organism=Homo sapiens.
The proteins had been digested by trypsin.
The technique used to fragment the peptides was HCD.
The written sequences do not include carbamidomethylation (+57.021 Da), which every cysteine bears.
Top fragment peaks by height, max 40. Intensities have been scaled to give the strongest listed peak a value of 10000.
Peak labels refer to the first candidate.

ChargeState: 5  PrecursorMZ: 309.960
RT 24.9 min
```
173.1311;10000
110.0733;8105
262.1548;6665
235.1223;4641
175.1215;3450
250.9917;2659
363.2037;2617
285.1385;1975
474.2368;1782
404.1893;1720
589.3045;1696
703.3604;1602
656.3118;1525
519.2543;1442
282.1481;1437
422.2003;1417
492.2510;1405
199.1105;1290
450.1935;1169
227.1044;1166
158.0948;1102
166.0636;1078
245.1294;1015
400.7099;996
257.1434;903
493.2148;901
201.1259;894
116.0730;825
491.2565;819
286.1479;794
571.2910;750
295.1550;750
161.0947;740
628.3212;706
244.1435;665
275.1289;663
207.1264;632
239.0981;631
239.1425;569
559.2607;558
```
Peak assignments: y1+ +R (175.1215) | y2+ +S (262.1548) | y3+ +T (363.2037) | y4+ +E (492.2510) | y5+ +P (589.3045) | y5++ (295.1550) | y1-NH3+ (158.0948) | y2-H2O+ (244.1435) | y2-NH3+ (245.1294) | y4-H2O+ (474.2368) | y5-H2O+ (571.2910) | y5-H2O++ (286.1479) | a2+ (161.0947) | internal SL-CO (173.1311) | internal PE-CO (199.1105) | internal SL (201.1259) | internal PH-CO (207.1264) | internal PE (227.1044) | internal PH (235.1223) | internal HF-CO (257.1434) | internal HH (275.1289) | internal HF (285.1385) | internal HFH (422.2003) | internal PHFH (519.2543) | internal HFHH (559.2607) | internal PHFHH (656.3118) | imm. H (110.0733)
Shortlist:
#1 TSLPHFHHPETSR	very likely, 90%
Elemental formula: C68H100N22O20
Matched intensity: 80%
Bond coverage: 5 of 12
Precursor neutral mass: 1544.764 Da
Residues the ladder does not order: T1-H8